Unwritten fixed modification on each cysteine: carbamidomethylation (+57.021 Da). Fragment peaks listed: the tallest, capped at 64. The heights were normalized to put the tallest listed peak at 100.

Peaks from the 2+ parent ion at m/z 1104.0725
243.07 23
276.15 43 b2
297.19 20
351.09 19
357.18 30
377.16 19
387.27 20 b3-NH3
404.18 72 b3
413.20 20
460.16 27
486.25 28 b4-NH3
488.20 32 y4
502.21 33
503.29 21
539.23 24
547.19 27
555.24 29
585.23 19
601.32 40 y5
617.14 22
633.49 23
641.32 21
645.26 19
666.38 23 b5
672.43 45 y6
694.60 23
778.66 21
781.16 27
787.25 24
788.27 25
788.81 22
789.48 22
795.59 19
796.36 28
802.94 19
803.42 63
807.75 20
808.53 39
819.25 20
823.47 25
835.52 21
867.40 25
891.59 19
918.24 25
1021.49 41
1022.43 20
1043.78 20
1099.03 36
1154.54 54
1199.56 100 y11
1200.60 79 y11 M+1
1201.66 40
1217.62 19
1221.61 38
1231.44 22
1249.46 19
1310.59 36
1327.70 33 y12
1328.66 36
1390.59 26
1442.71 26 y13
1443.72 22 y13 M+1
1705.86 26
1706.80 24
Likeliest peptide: FQQVYVDQPSVEDAISILR, 99%
Formula: C99H155N25O32 | Protein match: Chaperone protein ClpB (clpB, Q118T1) | Position in protein: 335-353 | Organism: Trichodesmium erythraeum | Precursor neutral mass: 2206.130 Da | Residues the ladder does not order: F1-Q2, V4-Y5, P9-D13, S16-R19

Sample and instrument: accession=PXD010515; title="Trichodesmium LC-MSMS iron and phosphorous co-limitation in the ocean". Organism(s): Trichodesmium erythraeum IMS101. Sample conditions: strain: IMS101. Proteolytic enzyme: trypsin. Measured on Orbitrap Fusion. Fragment m/z values are accurate only to about 0.5.